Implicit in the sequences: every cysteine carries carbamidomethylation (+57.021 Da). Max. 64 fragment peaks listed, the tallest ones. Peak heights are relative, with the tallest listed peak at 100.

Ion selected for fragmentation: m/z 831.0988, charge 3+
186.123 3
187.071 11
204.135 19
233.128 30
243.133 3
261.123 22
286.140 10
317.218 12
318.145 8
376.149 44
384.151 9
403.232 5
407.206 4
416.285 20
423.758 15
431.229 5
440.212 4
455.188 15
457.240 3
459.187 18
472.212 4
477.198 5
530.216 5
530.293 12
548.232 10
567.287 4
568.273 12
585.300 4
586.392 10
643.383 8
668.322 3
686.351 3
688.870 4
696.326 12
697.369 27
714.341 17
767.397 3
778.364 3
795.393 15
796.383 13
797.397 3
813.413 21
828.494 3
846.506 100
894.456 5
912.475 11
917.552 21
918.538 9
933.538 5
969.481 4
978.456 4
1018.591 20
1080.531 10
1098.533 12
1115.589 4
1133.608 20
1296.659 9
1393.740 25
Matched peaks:
204.135 → y2
317.218 → y3
416.285 → y4
586.392 → y6
846.506 → y8
423.758 → y8++
917.552 → y9
1018.591 → y10
1133.608 → y11
1296.659 → y12
1393.740 → y13
697.369 → y13++
472.212 → b5
585.300 → b6
714.341 → b7
813.413 → b8
912.475 → b9
969.481 → b10
1098.533 → b11
186.123 → y2-H2O
1115.589 → y11-H2O
688.870 → y13-NH3++
384.151 → b4-NH3
455.188 → b5-NH3
567.287 → b6-H2O
568.273 → b6-NH3
696.326 → b7-H2O
795.393 → b8-H2O
796.383 → b8-NH3
894.456 → b9-H2O
1080.531 → b11-H2O
187.071 → int GE
233.128 → int PY-CO
243.133 → int LE
261.123 → int PY
286.140 → int VGE
318.145 → int PYG
376.149 → int PYD
431.229 → int PYGI
477.198 → int PYDT
530.293 → int PYGIV
548.232 → int PYDTA
643.383 → int PYGIVL
Candidate peptides:
1) QTNGALEVVGEPYDTAPYGIVLGK (0.99)
Modified residues: none | Calculated mass: 2490.2642 Da | Intensity explained: 90% | Cleavages seen: 16 of 23 | Organism: Amycolatopsis mediterranei

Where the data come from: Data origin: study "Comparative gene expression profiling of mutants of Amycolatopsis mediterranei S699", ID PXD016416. The sample was prepared from Amycolatopsis mediterranei S699. Sample details: material: cells. Proteins were proteolysed with trypsin. Acquired on Q Exactive.